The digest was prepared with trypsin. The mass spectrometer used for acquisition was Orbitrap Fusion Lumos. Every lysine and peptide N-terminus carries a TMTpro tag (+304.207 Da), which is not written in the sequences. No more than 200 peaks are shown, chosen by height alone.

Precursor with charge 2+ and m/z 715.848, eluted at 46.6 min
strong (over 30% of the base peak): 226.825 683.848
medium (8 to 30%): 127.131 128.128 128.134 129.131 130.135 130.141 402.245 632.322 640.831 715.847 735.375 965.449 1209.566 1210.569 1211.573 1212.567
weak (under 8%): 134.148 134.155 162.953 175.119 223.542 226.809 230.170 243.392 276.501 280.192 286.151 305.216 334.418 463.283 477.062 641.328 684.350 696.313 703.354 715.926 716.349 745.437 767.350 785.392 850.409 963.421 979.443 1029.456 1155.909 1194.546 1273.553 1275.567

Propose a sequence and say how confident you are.
M[Oxidation]EDAFDVQR
Chance of being right: 99%
Close rivals: none close

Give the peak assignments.
127.131 reporter, 128.128 reporter, 128.134 reporter, 129.131 reporter, 130.135 reporter, 130.141 reporter, 134.148 reporter, 134.155 reporter, 175.119 y(1), 286.151 y(2)-NH3, 402.245 y(3), 632.322 b(3)-CH4SO, 683.848 p-CH4SO^2, 684.350 p-CH4SO^2+i, 696.313 b(3), 703.354 b(4)-CH4SO, 715.847 p^2, 716.349 p^2+i, 735.375 y(6), 767.350 b(4), 850.409 y(7), 965.449 b(6)-CH4SO, 979.443 y(8), 1029.456 b(6)